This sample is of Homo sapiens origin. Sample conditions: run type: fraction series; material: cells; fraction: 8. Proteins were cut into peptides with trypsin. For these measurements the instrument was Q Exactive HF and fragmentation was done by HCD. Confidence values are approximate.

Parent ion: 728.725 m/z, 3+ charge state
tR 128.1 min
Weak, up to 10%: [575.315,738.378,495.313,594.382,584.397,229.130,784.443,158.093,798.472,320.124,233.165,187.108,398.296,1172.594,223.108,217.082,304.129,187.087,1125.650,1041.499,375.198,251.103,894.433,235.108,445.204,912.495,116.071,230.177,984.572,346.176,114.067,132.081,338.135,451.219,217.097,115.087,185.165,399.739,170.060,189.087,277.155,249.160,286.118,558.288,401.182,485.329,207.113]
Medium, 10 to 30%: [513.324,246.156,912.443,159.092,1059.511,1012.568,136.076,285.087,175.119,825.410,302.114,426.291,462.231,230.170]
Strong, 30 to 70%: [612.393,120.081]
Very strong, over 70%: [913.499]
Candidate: (tmt)-PVSVWDVLFSSYLSEAR
Assignment confidence: 0.99
Modifications: a TMT 6/10/11-plex tag on the N-terminus; Chemical formula: C99[13C]4H155N22[15N]O29; Calculated mass: 2183.1466 Da; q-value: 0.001; From protein: Epiplakin (EPPK1, P58107); Species: Homo sapiens; Order not shown by the fragments: P1-V2
Assigned peaks: 175.119 -> y1 | 246.156 -> y2 | 375.198 -> y3 | 462.231 -> y4 | 575.315 -> y5 | 738.378 -> y6 | 825.410 -> y7 | 912.443 -> y8 | 1059.511 -> y9 | 1172.594 -> y10 | 426.291 -> b2 | 513.324 -> b3 | 612.393 -> b4 | 798.472 -> b5 | 913.499 -> b6 | 1012.568 -> b7 | 1125.650 -> b8 | 158.093 -> y1-17 | 229.130 -> y2-17 | 445.204 -> y4-17 | 223.108 -> y4-17^2 | 558.288 -> y5-17 | 894.433 -> y8-18 | 1041.499 -> y9-18 | 495.313 -> b3-18 | 594.382 -> b4-18 | 398.296 -> a2 | 485.329 -> a3 | 584.397 -> a4 | 984.572 -> a7 | 187.108 -> VS internal | 189.087 -> SE-28 internal | 207.113 -> FS-28 internal | 217.082 -> SE internal | 217.097 -> FS-18 internal | 235.108 -> FS internal | 249.160 -> YL-28 internal | 251.103 -> SY internal | 277.155 -> YL internal | 302.114 -> WD internal | 320.124 -> SSY-18 internal | 338.135 -> SSY internal | 401.182 -> VWD internal | 451.219 -> SSYL internal | 120.081 -> F immonium | 136.076 -> Y immonium | 159.092 -> W immonium | 230.170 -> tag ion